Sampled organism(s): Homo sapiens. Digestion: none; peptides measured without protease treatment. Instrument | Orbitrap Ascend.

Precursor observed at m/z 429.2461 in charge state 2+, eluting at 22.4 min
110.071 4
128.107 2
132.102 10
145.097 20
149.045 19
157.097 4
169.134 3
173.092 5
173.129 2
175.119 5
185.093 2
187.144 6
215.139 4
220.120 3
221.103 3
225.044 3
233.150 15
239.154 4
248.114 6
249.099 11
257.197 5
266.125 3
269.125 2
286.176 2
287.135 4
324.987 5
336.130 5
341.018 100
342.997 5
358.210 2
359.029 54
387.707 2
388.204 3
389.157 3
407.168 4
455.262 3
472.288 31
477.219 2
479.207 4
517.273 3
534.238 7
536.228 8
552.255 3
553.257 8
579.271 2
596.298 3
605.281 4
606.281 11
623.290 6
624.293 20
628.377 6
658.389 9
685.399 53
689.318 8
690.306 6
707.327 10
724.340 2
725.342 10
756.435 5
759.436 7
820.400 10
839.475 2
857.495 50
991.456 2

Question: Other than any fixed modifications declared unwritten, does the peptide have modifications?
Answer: No.

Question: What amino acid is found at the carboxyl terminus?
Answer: Arginine [R].

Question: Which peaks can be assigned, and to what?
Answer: 175.119 -> y1 +R, 472.288 -> y4 +PVT, 628.377 -> y6 +GV, 685.399 -> y7 +G, 756.435 -> y8 +A, 173.092 -> b2 +TA, 287.135 -> b4 +GG, 358.210 -> y3-NH3, 455.262 -> y4-NH3, 269.125 -> b4-H2O, 145.097 -> a2

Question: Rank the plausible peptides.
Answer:
1. TAGGVPVTR	very high

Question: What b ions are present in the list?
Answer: b2 and b4.

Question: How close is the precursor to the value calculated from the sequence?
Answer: theoretical_mz=429.2456; error=+1.1 ppm.